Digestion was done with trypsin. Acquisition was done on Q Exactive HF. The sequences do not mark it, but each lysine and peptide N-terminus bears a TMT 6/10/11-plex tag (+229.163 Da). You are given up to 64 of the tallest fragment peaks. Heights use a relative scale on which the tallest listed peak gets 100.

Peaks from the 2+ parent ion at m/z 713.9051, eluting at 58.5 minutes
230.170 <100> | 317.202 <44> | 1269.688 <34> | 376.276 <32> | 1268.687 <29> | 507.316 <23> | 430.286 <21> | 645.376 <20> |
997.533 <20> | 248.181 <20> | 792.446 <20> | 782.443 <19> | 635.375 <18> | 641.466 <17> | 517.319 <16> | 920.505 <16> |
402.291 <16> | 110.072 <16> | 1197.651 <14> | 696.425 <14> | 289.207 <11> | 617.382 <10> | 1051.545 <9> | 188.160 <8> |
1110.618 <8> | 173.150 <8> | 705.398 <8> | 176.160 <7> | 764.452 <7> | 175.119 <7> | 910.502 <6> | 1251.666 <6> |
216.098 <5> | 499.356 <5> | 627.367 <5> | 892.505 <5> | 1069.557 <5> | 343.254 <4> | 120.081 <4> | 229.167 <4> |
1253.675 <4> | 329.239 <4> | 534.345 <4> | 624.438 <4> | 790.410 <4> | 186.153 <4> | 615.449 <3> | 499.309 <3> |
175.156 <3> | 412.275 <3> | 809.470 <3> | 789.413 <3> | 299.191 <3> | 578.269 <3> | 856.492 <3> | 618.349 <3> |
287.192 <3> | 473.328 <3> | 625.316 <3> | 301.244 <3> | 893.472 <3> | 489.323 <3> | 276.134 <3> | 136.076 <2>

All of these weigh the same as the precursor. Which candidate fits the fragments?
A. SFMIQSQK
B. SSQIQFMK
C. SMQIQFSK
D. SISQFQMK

Selected: D, SISQFQMK.

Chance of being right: 99%
Labelled peaks: 120.081 is Imm-F; 216.098 is internal-SQ; 230.170 is whole tag; 276.134 is internal-QF; 289.207 is a1; 317.202 is b1; 376.276 is y1; 402.291 is a2; 412.275 is b2-H2O; 430.286 is b2; 489.323 is a3; 499.309 is b3-H2O; 507.316 is y2; 517.319 is b3; 617.382 is a4; 618.349 is y3-NH3; 627.367 is b4-H2O; 635.375 is y3; 645.376 is b4; 705.398 is parent-NH3++; 764.452 is a5; 782.443 is y4; 792.446 is b5; 892.505 is a6; 893.472 is y5-NH3; 910.502 is y5; 920.505 is b6; 997.533 is y6; 1051.545 is b7; 1110.618 is y7